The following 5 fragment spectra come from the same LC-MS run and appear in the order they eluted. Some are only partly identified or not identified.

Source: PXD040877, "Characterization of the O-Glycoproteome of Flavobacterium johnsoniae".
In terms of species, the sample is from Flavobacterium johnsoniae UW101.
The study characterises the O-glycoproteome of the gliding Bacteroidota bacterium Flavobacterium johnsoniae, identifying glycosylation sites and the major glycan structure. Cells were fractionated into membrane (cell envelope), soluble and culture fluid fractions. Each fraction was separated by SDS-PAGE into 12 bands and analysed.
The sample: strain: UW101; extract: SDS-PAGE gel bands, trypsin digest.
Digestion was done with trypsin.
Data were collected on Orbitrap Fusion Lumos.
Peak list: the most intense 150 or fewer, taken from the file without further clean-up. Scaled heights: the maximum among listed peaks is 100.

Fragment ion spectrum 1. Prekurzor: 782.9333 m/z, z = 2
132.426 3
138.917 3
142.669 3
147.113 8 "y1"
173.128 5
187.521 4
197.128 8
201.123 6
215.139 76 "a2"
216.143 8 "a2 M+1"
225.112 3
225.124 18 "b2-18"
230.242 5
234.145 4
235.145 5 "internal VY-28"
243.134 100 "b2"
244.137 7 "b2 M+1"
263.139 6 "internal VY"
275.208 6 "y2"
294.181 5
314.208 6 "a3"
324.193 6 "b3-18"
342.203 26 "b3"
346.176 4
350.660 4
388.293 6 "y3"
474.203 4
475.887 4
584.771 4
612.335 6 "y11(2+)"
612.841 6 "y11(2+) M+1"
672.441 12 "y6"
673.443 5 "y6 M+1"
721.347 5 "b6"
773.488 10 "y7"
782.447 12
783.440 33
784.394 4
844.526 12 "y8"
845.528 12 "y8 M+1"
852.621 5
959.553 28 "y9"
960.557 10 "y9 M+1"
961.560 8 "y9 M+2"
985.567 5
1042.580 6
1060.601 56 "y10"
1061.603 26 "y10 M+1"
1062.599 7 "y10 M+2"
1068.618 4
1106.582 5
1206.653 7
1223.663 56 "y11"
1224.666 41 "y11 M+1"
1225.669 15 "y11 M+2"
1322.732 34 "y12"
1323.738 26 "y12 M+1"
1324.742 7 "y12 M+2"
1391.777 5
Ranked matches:
#1 [Acetyl]-SIVYTDATGNILKK | probable, 85%

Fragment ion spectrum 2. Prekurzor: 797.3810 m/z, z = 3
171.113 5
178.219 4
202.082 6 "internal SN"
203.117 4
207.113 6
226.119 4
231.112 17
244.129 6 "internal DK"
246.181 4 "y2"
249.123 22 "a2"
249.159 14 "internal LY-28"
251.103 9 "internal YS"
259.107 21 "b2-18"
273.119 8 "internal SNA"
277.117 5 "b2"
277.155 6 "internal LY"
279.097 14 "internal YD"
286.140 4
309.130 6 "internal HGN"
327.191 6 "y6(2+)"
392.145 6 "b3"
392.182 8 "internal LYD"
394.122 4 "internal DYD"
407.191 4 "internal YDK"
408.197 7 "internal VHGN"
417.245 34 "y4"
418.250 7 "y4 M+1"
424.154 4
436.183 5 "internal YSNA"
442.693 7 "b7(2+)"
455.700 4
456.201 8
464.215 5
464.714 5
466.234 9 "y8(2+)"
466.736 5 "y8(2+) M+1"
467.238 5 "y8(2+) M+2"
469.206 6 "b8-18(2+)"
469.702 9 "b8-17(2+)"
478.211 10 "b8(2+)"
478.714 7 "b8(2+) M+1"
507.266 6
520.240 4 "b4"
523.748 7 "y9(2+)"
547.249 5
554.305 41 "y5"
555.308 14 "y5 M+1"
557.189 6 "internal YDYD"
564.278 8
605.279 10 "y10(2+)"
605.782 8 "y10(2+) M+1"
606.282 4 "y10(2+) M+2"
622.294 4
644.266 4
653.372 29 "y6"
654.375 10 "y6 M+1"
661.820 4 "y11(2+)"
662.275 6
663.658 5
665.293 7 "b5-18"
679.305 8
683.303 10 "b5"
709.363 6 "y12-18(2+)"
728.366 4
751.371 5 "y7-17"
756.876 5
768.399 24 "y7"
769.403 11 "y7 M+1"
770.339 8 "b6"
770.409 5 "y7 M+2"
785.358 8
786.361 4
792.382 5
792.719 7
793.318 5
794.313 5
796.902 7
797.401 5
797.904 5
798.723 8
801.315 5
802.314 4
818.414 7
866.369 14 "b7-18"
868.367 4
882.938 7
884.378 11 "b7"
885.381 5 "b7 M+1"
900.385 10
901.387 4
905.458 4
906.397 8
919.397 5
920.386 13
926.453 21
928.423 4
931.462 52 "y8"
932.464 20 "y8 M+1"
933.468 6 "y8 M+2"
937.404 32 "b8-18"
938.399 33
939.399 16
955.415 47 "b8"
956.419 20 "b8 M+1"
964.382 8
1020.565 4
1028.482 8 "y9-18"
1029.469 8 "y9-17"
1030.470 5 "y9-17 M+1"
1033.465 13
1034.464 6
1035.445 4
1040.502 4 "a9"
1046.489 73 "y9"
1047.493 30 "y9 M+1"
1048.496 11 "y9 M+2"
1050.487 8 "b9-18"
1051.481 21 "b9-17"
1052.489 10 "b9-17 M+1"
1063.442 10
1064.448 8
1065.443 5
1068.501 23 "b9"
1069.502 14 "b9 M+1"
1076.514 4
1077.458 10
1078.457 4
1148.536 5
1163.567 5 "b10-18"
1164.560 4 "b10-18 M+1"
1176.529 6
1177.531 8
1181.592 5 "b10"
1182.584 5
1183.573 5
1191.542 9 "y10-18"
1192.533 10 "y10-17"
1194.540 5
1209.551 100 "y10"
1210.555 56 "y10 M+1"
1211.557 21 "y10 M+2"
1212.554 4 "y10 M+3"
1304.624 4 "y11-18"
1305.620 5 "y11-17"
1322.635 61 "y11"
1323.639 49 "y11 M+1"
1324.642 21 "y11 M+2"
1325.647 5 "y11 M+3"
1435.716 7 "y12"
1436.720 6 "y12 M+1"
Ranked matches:
#1 [Acetyl]-AYDKYSNAILYDYDVHGNVK | probable, 85%

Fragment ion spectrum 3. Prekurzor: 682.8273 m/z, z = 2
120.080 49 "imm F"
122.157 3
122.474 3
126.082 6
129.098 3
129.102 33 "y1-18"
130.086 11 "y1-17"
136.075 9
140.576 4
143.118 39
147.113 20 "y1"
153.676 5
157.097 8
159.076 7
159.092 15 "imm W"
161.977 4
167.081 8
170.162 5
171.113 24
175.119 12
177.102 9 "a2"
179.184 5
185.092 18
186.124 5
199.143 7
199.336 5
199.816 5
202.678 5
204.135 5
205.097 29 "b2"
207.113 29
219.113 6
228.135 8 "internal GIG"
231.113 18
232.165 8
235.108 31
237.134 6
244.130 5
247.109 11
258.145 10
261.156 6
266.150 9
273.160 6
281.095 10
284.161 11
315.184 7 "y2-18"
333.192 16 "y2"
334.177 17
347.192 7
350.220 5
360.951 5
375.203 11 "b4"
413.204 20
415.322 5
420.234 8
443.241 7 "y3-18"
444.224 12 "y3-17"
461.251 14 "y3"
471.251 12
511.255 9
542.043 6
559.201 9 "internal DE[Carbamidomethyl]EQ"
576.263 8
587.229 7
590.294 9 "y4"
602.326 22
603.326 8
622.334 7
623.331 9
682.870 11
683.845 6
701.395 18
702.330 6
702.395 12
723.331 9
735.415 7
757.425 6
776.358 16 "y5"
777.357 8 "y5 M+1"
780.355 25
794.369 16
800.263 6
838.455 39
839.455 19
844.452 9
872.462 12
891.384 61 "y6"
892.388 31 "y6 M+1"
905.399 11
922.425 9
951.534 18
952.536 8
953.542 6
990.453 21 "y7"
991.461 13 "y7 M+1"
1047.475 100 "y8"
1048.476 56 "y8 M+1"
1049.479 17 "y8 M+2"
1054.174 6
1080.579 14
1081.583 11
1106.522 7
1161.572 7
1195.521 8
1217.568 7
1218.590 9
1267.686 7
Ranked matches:
#1 FGIGVDE[Carbamidomethyl]EQWK | likely, 70%
#2 FGIGVDEE[Carbamidomethyl]QWK | unlikely, 5%

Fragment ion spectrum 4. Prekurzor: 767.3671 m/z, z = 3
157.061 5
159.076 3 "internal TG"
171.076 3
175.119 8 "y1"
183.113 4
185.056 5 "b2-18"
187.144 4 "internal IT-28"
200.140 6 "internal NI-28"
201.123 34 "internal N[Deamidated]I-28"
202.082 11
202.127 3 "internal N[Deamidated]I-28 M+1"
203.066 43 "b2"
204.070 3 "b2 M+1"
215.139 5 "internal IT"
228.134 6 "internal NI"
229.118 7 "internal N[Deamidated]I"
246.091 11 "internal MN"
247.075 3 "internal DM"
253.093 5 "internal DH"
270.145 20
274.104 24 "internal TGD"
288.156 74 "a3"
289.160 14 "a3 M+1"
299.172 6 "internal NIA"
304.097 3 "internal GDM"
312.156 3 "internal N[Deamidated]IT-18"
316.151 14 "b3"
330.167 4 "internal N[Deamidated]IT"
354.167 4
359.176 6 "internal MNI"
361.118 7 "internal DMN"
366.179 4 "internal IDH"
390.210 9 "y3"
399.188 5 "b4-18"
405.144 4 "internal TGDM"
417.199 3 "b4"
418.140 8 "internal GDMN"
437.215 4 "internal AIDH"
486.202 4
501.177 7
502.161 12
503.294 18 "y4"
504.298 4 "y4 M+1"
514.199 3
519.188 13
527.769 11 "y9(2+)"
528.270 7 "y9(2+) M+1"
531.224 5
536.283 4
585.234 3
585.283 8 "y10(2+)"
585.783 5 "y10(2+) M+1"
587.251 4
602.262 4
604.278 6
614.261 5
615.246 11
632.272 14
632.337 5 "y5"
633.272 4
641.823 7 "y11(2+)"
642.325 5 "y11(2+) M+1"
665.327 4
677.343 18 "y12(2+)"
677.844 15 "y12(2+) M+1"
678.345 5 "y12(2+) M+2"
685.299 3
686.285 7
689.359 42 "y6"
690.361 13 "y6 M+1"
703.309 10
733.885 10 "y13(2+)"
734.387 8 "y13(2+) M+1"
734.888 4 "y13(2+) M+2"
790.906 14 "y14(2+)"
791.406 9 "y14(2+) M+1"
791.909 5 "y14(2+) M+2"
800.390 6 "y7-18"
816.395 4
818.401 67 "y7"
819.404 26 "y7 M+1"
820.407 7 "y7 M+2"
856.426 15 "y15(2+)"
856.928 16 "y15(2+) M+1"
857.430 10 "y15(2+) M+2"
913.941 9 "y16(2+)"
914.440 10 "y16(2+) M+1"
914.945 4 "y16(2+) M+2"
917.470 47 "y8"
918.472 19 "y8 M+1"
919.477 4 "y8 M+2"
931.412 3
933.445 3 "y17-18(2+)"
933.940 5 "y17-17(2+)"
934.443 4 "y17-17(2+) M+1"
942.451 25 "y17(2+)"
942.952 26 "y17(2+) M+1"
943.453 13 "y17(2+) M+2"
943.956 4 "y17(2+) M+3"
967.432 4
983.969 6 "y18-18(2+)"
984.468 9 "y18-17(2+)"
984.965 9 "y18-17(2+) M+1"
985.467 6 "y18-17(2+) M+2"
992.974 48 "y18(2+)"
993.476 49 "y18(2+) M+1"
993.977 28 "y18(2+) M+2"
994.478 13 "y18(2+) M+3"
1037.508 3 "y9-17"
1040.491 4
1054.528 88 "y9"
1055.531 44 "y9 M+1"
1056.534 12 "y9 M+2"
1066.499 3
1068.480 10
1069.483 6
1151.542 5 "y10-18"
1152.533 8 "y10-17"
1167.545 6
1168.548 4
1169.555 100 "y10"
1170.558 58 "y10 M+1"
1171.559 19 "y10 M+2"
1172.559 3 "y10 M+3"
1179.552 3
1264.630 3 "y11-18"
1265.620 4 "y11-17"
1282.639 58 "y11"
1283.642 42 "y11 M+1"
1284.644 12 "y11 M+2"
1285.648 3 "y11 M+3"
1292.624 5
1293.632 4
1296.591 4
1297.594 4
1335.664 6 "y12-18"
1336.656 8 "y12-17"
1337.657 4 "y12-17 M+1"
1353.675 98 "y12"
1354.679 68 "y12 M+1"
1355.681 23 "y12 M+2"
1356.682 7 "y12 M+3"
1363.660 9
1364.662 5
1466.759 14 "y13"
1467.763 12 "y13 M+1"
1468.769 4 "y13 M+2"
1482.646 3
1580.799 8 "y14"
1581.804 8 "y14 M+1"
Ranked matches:
#1 SN[Deamidated]ITGDMNIAIDHVEGELTNR | confident, 98%

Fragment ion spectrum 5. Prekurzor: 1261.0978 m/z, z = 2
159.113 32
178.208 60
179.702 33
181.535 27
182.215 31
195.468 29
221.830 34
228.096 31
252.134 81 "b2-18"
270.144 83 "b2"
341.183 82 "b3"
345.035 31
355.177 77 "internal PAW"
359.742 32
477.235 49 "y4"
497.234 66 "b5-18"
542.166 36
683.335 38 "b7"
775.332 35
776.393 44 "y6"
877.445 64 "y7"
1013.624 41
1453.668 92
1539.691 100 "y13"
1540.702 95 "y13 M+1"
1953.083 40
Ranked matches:
#1 [Acetyl]-VQASSPAWISPAEYDTLWNSEK | possible, 40%